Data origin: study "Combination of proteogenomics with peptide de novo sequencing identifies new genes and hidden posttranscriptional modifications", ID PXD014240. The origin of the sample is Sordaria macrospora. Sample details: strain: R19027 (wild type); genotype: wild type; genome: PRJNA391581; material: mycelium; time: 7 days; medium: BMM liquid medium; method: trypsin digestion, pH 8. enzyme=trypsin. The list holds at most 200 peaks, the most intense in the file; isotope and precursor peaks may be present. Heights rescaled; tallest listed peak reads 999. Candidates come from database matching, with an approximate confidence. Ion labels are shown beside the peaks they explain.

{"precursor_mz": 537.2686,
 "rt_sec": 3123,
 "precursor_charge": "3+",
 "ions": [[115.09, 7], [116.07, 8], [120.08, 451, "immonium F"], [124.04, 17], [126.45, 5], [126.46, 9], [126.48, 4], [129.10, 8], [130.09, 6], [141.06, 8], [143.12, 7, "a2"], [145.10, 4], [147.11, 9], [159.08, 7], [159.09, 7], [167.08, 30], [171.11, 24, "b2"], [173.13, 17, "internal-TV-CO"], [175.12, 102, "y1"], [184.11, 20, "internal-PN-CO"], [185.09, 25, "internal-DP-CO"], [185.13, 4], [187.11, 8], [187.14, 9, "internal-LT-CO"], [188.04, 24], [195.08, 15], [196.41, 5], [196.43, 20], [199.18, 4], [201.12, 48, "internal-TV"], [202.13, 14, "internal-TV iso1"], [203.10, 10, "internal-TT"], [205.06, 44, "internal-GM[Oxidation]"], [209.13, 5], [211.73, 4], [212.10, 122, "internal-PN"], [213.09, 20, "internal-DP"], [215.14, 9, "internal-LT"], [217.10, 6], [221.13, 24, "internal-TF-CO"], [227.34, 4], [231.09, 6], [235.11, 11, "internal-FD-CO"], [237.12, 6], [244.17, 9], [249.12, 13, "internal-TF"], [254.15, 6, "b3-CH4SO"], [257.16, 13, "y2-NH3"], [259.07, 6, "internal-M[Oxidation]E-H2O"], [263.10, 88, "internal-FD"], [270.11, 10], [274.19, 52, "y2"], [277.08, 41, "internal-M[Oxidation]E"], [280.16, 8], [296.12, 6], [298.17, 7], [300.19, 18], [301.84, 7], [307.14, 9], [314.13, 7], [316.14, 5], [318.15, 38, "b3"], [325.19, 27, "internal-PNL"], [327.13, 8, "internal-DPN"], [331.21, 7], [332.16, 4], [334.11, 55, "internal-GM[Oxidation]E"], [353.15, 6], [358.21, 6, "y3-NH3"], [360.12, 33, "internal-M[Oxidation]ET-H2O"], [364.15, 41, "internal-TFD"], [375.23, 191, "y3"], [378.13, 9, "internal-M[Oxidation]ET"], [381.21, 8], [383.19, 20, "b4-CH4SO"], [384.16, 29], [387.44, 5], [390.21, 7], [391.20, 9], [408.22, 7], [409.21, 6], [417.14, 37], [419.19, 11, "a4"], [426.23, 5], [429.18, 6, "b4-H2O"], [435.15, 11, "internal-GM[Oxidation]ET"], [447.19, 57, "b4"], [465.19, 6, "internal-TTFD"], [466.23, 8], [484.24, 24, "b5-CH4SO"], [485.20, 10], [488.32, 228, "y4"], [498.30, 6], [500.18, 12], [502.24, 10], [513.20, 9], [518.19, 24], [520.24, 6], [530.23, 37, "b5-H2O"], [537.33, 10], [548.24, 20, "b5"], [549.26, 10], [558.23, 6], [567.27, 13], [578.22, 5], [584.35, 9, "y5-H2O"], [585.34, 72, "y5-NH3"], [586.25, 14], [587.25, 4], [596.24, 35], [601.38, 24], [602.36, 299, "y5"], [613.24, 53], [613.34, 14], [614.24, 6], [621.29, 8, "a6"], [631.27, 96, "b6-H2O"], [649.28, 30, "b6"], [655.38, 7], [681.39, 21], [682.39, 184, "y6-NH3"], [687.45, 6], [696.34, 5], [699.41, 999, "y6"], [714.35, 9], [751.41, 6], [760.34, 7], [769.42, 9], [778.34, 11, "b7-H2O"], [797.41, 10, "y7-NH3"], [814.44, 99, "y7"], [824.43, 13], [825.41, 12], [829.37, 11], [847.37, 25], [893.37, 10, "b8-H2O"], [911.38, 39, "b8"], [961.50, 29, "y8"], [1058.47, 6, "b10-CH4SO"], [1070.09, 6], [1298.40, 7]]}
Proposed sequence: IGM[Oxidation]ETTFDPNLTVR
Match probability: 99%
Other possibilities: none
Elemental formula: C69H112N18O24S
Theoretical neutral mass: 1608.7818 Da
Precursor error: +1.4 ppm
Intensity explained: 82%
Bond coverage: 12 of 13
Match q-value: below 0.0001
Source protein: Rieske domain-containing protein (SMACR_07575, A0A8S8ZZE5)
Protein positions: 259-272
Species: Sordaria macrospora
Order not fixed by the main ion series: I1-G2